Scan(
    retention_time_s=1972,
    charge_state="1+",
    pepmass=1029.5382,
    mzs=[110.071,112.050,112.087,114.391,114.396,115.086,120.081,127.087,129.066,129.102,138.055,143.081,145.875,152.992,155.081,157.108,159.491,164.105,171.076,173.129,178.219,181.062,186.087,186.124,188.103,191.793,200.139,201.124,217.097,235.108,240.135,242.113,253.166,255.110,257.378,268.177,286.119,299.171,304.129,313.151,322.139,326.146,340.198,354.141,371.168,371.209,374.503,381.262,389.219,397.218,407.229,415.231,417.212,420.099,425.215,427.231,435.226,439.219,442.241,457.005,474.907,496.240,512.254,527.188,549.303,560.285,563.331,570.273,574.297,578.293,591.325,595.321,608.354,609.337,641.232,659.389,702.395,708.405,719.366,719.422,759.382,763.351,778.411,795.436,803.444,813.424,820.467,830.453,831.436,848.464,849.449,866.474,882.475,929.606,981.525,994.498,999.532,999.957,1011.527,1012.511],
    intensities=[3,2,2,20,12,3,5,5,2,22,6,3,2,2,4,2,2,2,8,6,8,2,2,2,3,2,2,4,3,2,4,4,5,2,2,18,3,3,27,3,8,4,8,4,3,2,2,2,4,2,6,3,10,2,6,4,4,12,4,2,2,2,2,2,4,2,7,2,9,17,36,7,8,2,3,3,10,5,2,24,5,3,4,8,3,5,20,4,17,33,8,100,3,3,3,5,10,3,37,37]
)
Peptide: FSSIRKEY
ID confidence: high
Runners-up: -
Calculated monoisotopic mass: 1028.5291 Da
Intensity explained: 43%
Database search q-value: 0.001
Protein's organism: Homo sapiens
Peak labels:
439.22 y(3)
595.32 y(4)
708.41 y(5)
795.44 y(6)
882.48 y(7)
235.11 b(2)
322.14 b(3)
435.23 b(4)
591.33 b(5)
719.42 b(6)
848.46 b(7)
578.29 y(4)-NH3
778.41 y(6)-NH3
417.21 b(4)-H2O
574.30 b(5)-NH3
702.40 b(6)-NH3
830.45 b(7)-H2O
831.44 b(7)-NH3
407.23 a(4)
563.33 a(5)
820.47 a(7)
1011.53 prec-H2O
1012.51 prec-NH3
112.09 imm. R-NH3
120.08 imm. F

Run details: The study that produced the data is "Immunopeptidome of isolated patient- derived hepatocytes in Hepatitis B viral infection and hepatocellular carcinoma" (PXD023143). Species: Homo sapiens. The spectra come from peptides that were not subjected to protease digestion. The spectra come from Orbitrap Fusion Lumos, and fragmentation was by HCD.